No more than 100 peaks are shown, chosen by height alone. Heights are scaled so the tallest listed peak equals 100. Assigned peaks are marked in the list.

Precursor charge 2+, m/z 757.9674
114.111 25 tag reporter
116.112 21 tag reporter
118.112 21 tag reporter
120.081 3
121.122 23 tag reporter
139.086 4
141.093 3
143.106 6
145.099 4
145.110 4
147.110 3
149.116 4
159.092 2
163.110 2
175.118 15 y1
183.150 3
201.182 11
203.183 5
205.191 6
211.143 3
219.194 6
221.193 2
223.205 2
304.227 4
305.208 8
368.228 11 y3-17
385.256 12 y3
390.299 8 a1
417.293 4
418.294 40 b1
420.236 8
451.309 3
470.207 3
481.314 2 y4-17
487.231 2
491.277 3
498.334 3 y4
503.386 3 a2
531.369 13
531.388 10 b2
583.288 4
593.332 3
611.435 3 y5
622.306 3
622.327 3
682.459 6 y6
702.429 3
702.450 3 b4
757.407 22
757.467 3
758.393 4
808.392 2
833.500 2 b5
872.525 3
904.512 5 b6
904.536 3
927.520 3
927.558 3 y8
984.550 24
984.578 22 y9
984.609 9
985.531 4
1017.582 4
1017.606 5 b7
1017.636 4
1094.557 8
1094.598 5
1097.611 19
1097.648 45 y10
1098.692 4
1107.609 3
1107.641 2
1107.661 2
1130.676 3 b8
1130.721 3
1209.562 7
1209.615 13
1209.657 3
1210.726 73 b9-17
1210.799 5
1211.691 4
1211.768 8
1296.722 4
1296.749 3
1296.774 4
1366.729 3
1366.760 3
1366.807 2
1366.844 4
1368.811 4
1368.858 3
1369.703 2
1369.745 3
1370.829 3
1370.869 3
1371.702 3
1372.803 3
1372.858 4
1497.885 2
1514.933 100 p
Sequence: [iTRAQ8plex]-LIGNMALLPIR 0.99
PTMs: an iTRAQ 8-plex tag on the N-terminus
Molecular formula: C62[13C]7H123N18[15N]O16S
Mass error: -7.8 ppm
Backbone bonds with an ion: 9 of 10
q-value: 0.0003
Protein: Actin-related protein 2/3 complex subunit 3 (ARPC3, A0ABI7WY44)
Protein positions: 15-25
Organism: Felis catus
Residues the ladder does not order: P9-I10

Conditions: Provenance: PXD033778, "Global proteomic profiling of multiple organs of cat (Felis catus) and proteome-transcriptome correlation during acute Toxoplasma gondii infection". This sample is of Felis catus origin. Conditions of this sample: time: 7 days post-infection. Cleavage enzyme: trypsin. Acquired on TripleTOF 5600.